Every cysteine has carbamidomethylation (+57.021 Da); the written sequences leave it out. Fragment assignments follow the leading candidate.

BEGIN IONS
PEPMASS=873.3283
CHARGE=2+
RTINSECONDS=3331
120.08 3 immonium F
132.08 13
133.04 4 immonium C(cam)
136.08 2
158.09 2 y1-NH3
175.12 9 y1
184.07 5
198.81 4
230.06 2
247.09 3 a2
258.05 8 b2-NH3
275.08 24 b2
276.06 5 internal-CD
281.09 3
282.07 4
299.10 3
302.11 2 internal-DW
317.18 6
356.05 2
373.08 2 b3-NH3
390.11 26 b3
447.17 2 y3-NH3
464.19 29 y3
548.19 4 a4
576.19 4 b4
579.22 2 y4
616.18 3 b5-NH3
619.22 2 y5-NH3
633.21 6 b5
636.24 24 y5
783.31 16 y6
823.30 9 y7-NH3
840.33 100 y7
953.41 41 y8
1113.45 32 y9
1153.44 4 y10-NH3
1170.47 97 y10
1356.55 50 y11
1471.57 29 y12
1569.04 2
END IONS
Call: NCDWGCIGFGDCER (confidence 99%)
PTMs: only the fixed ones; Elemental formula: C70H100N22O25S3; Matched intensity: 92%; Bond coverage: 11 of 13; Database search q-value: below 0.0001; From protein: Ion-translocating oxidoreductase complex subunit B (rnfB, A0AAE6IX08); Protein positions: 135-148; Order taken from the database: N1-C2, C12-E13

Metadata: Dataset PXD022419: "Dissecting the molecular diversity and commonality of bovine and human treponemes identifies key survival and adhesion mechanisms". The proteins were cleaved with trypsin. For these measurements the instrument was Q Exactive.